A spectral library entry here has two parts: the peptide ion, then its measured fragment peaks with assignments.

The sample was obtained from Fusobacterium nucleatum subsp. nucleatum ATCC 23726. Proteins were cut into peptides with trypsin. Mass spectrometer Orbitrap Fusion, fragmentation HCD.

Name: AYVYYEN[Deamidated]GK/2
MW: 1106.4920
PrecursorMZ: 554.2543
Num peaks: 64
104.053 14
110.071 10
120.081 40
129.102 41 y1-18
130.086 20 y1-17
136.076 100 immonium Y
144.077 11
147.113 37 y1
172.072 42
181.061 8
183.113 15
186.124 14 y2-18
198.088 7
200.140 8
204.135 39 y2
207.113 95 a2
211.108 9
226.083 18
228.135 24
234.124 14
235.108 47 b2
235.145 20
240.135 8
244.093 13
246.182 10
249.160 11
258.145 10
260.198 15
263.140 11
268.130 9
277.155 11
278.154 15
283.141 8
285.156 27
299.140 16
301.151 11 y3-18
319.162 48 y3
327.135 8
356.157 8
374.252 13
375.225 9
430.195 16 y4-18
440.221 8
448.206 19 y4
455.226 9
503.295 17
547.288 13
560.342 18
574.357 8
611.269 27 y5
618.322 14
645.394 15
675.369 22
732.364 28
732.428 21
751.339 12
774.332 23 y6
804.417 8
822.437 35
873.400 13 y7
879.433 38
976.451 10
993.476 20
1004.444 8
Estimated confidence: very strong, 99%

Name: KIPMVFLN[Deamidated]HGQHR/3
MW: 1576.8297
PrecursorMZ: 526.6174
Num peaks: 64
136.076 21
143.118 76
147.113 30
153.102 29
157.134 12
162.092 24
171.113 37
173.129 17
173.447 9
173.456 29
175.119 44 y1
185.165 9
197.165 15
201.106 52
204.135 9
229.101 75
233.129 76
233.166 10
240.135 13
242.187 11 b2
246.127 35
247.145 10
258.146 13
261.124 12
294.182 16
300.156 13
312.178 9 y2
317.663 18 y5^2+
328.170 34 internal PMV
346.119 16
362.204 10
375.176 14 y6^2+
379.209 14
408.225 13
431.718 10 y7^2+
475.238 12 internal PMVF
496.247 11
497.259 33 y4
505.254 13 y8^2+
537.268 9
554.787 12 y9^2+
562.320 17
565.274 29
592.346 11
620.309 9 y10^2+
623.280 20
634.318 100 y5
661.390 13
680.302 43
722.348 15
737.385 19
749.346 51 y6
752.378 14
778.447 11
790.433 21
794.389 10
862.428 30 y7
863.421 16
880.419 24
881.421 39
923.463 17
937.438 46
1009.499 35 y8
1108.565 22 y9
Estimated confidence: very strong, 99%

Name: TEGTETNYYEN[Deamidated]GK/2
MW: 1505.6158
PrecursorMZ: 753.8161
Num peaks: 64
129.102 37 y1-18
130.086 24 y1-17
136.076 20 immonium Y
140.071 21
141.066 7 internal GT-18
147.113 51 y1
149.158 9
149.164 10
149.170 20
149.177 19
149.184 10
149.190 8
159.077 10 internal GT
168.066 15
173.452 19
185.092 18
199.181 45
203.103 100 a2
204.135 49 y2
213.087 14 b2-18
218.150 8
227.176 23
231.098 66 b2
235.145 8
236.148 9
260.198 15
263.140 23
264.143 31
270.109 16 b3-18
284.173 10
288.120 18 b3
289.188 10
301.151 7 y3-18
319.162 52 y3
327.133 11 internal YY
362.209 9
363.212 18
364.215 19
371.157 14 b4-18
379.163 10 internal TNY
390.262 11
430.195 20 y4-18
435.252 8
448.205 26 y4
517.752 9
543.783 9
593.259 9 y5-18
611.270 28 y5
614.787 9
712.883 9
721.389 53
724.457 7
725.461 8
774.332 15 y6
888.379 12 y7
888.491 9
989.427 21 y8
1154.583 9
1164.570 9
1182.583 18
1215.602 15
1246.581 10
1267.674 12
1276.540 17 y11
Estimated confidence: very strong, 99%